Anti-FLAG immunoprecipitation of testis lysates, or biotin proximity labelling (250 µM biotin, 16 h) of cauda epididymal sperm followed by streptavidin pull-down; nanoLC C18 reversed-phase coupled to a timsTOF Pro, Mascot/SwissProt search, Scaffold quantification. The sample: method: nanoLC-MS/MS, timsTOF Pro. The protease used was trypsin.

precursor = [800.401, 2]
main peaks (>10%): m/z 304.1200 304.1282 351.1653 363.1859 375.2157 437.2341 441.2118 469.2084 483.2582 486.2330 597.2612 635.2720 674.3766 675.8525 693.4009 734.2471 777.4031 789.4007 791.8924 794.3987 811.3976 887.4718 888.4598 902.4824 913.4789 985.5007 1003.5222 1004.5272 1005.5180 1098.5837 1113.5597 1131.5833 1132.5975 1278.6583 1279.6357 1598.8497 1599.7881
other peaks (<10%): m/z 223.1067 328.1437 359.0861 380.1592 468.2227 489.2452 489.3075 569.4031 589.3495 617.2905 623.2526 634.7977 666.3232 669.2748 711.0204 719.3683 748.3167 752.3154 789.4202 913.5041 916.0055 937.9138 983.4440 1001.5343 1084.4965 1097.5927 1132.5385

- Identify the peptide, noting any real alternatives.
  {"YSAFQTLDGEIDLK": "99%"}

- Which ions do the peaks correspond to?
  - 223.1067: a2
- 304.1282: b3-H2O
- 441.2118: a4
- 469.2084: b4
- 597.2612: b5
- 674.3766: y6
- 789.4007: y7
- 791.8924: p-NH3(2+)
- 811.3976: b7
- 902.4824: y8
- 983.4440: b9
- 1003.5222: y9
- 1004.5272: y9 M+1
- 1113.5597: y10-H2O
- 1131.5833: y10
- 1278.6583: y11
- 1599.7881: p